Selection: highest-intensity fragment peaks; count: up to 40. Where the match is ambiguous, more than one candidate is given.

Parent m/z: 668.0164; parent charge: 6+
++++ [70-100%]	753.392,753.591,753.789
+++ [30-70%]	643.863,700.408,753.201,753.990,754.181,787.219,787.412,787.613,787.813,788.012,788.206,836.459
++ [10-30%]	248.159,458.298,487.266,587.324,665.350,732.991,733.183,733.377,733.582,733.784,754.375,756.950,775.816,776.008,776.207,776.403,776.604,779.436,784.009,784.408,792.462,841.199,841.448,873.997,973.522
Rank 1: AGLTNWHAGHIEVGHGM(ox)IC(cam)KAYAILLVTHGPSHPITK
ID confidence: 0.90
Modifications: oxidation on M17 and carbamidomethylation on C19
Calculated mass: 4002.0509 Da
Precursor error: +1.0 ppm
Intensity explained: 25%
Protein match: Histone-lysine N-methyltransferase Smyd1 (Smyd1, P97443)
Order not fixed by the main ion series: A1-A21, V27-T28, P31-H33, P34-I35, T36-K37
Annotated peaks: 248.159: y2+, 458.298: y4+, 487.266: y9++, 587.324: y11++, 643.863: y12++, 665.350: y6-NH3+, 700.408: y13++, 756.950: y14++, 779.436: y7+, 792.462: y15++, 836.459: y8+, 873.997: y16++, 973.522: y9+

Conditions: The biological source of the sample is Mus musculus. The study asks whether the muscle-specific E3 ubiquitin ligase MuRF1 is required for muscle wasting caused by pancreatic cancer. Wild-type and MuRF1 knockout mice received orthotopic KPC pancreatic tumor cells or saline (sham), and tibialis anterior muscles were collected over tumor progression. This dataset covers the ubiquitinome, measured on pooled muscle samples per group. Conditions of this sample: material: tibialis anterior muscle (pooled); extract: diGly (K-ε-GG) ubiquitin remnant peptide enrichment. Peptides were generated by digestion with trypsin. Mass spectrometer: Orbitrap Fusion Lumos. Fragmentation method: HCD.